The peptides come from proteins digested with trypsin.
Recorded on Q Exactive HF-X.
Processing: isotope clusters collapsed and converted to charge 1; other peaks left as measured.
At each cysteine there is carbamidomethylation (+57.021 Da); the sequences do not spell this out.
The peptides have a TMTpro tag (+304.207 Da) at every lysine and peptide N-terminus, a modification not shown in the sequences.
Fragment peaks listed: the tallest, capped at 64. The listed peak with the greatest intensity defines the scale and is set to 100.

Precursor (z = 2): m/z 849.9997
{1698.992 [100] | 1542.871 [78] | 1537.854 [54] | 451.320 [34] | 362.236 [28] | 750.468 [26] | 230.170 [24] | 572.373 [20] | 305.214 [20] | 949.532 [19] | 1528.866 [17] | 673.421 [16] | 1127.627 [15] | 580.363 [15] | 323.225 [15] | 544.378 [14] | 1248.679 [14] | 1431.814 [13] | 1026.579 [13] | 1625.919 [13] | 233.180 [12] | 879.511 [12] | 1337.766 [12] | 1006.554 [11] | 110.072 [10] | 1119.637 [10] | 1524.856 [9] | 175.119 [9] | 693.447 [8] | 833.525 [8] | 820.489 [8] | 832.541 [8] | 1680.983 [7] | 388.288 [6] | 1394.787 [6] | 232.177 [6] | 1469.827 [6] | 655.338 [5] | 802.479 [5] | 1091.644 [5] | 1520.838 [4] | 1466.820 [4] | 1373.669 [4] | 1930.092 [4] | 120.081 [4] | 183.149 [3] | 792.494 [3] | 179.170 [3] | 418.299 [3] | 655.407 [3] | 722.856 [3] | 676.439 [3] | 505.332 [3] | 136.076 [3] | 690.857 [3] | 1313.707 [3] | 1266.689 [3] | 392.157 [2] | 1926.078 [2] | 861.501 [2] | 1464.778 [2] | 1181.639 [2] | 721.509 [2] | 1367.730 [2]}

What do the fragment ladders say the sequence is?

Precursor m/z 849.9997, charge 2+, neutral mass 1697.985 Da.

y ions read from the C-terminal end; the starting point is water plus a proton (19.018):
y1 451.320: +432.302 = K(+304.21)
y2 580.363: +129.043 = E
y3 693.447: +113.084 = L/I
y4 750.468: +57.021 = G
y5 879.511: +129.043 = E
y6 1026.579: +147.068 = F
y7 1127.627: +101.048 = T
y9 1337.766: +210.139 = a gap that could be L/I + P
From the last y ion to the whole peptide (MH+): 361.23 = G with the terminal +304.21

b series (read from the N-terminus; start 1.007, a proton):
b1 362.236: +361.229 = G with the terminal +304.21
b3 572.373: +210.137 = a gap that could be L/I + P
b4 673.421: +101.048 = T
b5 820.489: +147.068 = F
b6 949.532: +129.043 = E
b7 1006.554: +57.022 = G
b8 1119.637: +113.083 = L/I
b9 1248.679: +129.042 = E
Subtracting water and the last b ion from MH+: 432.30 = K(+304.21)

The steps fix G[gap 210.137]TFEGLEK, where a mass stands for residues that they leave open. L stands for leucine or isoleucine, which have the same mass.

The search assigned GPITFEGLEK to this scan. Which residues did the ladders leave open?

210.137 = PI (calculated 210.137)
Peptide mass: 1697.985 Da (calculated).

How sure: confident, 99%
Fragment ions: 451.320 (y1) | 580.363 (y2) | 693.447 (y3) | 750.468 (y4) | 879.511 (y5) | 1026.579 (y6) | 1127.627 (y7) | 1337.766 (y9) | 362.236 (b1) | 572.373 (b3) | 673.421 (b4) | 820.489 (b5) | 949.532 (b6) | 1006.554 (b7) | 1119.637 (b8) | 1248.679 (b9) | 861.501 (y5-H2O) | 655.407 (b4-H2O) | 802.479 (b5-H2O) | 544.378 (a3) | 792.494 (a5) | 1091.644 (a8) | 1698.992 (parent) | 120.081 (immonium F) | 305.214 (tag ion)